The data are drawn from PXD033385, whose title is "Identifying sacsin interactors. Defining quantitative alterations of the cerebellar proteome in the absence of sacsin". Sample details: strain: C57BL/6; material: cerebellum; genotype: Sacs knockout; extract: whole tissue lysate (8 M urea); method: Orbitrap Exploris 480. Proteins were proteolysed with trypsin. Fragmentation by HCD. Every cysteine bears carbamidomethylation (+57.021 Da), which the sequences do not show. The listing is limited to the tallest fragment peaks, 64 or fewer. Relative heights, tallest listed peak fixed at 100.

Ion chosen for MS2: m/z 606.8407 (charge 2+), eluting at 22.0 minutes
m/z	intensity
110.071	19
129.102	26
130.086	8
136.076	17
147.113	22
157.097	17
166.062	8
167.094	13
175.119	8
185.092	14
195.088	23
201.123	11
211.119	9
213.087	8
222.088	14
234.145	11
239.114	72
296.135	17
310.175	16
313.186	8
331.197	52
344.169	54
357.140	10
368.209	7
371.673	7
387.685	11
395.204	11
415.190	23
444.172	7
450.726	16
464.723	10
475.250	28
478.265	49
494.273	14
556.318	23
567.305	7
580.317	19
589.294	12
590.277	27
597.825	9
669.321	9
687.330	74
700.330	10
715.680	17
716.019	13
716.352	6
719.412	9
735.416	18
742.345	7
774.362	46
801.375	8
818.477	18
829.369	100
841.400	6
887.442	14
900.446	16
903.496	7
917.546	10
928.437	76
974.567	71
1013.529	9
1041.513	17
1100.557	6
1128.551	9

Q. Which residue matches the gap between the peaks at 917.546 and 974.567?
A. It works out to 57.021, which fits glycine (G) (residue mass 57.021).

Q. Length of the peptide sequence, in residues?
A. Residue count: 11.

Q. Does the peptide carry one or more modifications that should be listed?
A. Modifications to report: none.

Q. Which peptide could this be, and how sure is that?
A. THGVVIQPAYK
Posterior probability: 0.99

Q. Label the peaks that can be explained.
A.
ion	m/z
b2	239.114
y9	974.567
y4	478.265
y1-H2O	129.102
y10++	556.318
y1	147.113
imm(H)	110.071
y7	818.477
b7	735.416
b3	296.135
imm(Y)	136.076
y2	310.175
b5	494.273
y5-NH3	589.294
b4	395.204
y8	917.546
a2	211.119
y6	719.412
y1-NH3	130.086
b7++	368.209
b9	903.496
Likely also present: SPERTEEVLSPDGSPSK/3 at m/z 605.63, with b2 185.092, y2 234.145, y3 331.197, y5 475.250, y6 590.277, y7 687.330, b6 700.330, y8 774.362, b7 829.369, y9 887.442, b8 928.437, b10 1128.551